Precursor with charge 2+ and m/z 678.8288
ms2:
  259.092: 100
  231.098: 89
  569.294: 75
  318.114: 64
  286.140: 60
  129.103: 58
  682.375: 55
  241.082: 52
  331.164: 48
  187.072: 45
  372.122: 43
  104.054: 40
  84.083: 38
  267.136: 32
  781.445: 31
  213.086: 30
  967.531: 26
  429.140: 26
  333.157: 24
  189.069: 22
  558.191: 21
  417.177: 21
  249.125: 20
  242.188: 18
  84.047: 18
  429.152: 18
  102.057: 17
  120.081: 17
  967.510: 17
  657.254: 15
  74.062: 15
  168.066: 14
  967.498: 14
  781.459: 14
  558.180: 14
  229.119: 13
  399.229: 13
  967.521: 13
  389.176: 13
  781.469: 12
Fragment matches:
104.054 → imm M
120.081 → imm F
187.072 → internal-GE
189.069 → internal-MG
229.119 → internal-EV
231.098 → a2
241.082 → b2-H2O
242.188 → internal-LK
249.125 → y2-H2O
259.092 → b2
267.136 → y2
286.140 → internal-GEV
318.114 → internal-EMG
372.122 → b3-H2O
417.177 → internal-MGEV
429.140 → b4-H2O
558.191 → b5-H2O
569.294 → y5
657.254 → b6-H2O
682.375 → y6
781.445 → y7
967.510 → y9
Sequence: EEMGEVLKSSTF
Est. probability: 50%
Other contenders: EEMGEVIKSSTF 50%
The sequence fits with Ile and with Leu.
Neutral mass: 1355.643 Da

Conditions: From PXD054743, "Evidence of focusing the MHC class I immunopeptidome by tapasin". Sample organism: Homo sapiens. Experimental condition: strain: LCL 721.220; material: B-lymphoblast cell line; genotype: HLA-B*44:02 with tapasin; extract: MHC class I immunoaffinity purified peptides, acid eluted; fraction: 7. No protease was added before measurement. Instrument: TripleTOF 5600.